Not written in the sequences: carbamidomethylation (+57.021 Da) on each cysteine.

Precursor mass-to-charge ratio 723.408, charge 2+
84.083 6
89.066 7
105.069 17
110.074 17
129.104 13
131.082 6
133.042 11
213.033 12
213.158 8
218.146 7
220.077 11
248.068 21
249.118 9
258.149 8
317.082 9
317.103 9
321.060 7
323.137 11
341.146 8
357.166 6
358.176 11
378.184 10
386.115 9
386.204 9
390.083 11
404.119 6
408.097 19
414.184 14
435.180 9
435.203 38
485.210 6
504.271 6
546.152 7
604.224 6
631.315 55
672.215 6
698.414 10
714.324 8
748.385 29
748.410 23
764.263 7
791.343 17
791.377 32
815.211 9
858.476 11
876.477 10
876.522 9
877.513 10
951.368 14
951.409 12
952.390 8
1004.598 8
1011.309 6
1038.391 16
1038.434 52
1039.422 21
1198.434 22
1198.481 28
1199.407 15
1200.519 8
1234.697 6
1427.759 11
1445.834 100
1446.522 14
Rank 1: LVDNKKPFTQQK
Estimated confidence: good, 90%
Molecular formula: C65H108N18O19; Monoisotopic mass: 1444.8038 Da; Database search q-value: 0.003; Neutral mass: 1444.801 Da; Residues whose order the peaks leave open: L1-V2, D3-N4, P7-F8, T9-K12
Ions assigned: 504.271 is y4 | 748.410 is y6 | 876.477 is y7 | 1004.598 is y8 | 213.158 is b2 | 698.414 is b6 | 258.149 is y2-NH3 | 386.204 is y3-NH3 | 858.476 is y7-H2O

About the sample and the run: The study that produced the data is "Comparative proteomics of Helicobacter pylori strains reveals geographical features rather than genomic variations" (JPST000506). The proteins were cleaved with trypsin.